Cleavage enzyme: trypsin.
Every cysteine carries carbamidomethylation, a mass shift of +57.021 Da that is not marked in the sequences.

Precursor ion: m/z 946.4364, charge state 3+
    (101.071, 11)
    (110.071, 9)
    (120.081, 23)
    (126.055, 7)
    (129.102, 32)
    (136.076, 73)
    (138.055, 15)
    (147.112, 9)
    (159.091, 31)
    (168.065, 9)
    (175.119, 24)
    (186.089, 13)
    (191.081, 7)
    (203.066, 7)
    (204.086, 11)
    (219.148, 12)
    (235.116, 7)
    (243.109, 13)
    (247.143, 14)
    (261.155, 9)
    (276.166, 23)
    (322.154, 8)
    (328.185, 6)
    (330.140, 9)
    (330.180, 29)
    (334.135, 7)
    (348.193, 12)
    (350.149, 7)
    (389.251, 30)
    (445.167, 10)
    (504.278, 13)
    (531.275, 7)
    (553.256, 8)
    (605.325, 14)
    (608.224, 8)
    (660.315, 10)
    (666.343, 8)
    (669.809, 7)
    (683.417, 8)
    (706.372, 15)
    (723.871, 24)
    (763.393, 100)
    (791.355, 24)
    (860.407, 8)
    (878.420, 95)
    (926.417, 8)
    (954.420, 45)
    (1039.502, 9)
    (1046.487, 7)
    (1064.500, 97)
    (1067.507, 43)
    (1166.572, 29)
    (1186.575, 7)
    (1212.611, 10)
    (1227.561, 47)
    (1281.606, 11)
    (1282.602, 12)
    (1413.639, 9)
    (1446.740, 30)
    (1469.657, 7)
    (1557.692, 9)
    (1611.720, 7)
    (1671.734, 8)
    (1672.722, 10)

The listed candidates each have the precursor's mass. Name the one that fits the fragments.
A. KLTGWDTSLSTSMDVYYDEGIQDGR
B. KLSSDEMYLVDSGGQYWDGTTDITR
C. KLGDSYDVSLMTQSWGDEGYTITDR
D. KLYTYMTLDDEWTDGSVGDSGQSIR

B

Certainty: firm, 99%
Annotated peaks: 763.393 is y7, 1064.500 is y9, 878.420 is y8, 136.076 is imm Y, 1227.561 is y10, 954.420 is b8, 1067.507 is b9, 159.091 is imm W, 389.251 is y3, 1166.572 is b10, 175.119 is y1, 791.355 is b7, 276.166 is y2, 706.372 is y6, 605.325 is y5, 504.278 is y4, 243.109 is internal GGQ, 1282.602 is b11 iso1, 1281.606 is b11, 101.071 is imm Q, 660.315 is b6, 330.140 is internal SGGQ, 1671.734 is y15, 860.407 is y8-H2O, 322.154 is b6-NH3 2+, 531.275 is b5, 1469.657 is y13, 350.149 is internal YW, 1046.487 is y9-H2O, 203.066 is internal SD, 328.185 is internal LVD